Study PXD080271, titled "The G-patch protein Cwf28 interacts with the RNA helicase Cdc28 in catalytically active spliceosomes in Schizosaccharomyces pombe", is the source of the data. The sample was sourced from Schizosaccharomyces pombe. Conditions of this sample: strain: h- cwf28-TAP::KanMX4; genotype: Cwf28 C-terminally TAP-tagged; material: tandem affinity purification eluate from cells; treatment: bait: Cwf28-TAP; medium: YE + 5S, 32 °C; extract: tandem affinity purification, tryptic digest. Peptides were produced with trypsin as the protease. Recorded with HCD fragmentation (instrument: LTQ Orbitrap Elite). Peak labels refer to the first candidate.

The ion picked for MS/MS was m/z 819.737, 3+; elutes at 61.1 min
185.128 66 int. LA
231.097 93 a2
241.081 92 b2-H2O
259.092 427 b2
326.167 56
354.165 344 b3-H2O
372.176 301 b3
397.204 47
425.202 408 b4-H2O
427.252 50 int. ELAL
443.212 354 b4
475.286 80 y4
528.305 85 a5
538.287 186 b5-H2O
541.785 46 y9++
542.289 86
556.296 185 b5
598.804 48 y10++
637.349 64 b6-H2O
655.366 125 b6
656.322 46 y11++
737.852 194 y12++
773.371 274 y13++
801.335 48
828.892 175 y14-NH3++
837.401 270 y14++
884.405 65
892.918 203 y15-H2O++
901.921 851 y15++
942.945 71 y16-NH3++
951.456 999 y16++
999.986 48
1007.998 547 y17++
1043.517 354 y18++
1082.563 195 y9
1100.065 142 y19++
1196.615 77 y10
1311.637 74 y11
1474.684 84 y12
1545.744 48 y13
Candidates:
  EELALVEQAYDNPHEMLSQIK, 0.99
Elemental formula: C107H169N27O37S | Explained intensity: 96% | Bond coverage: 12 of 20 | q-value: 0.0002 | Protein's organism: Schizosaccharomyces pombe | Neutral mass: 2456.189 Da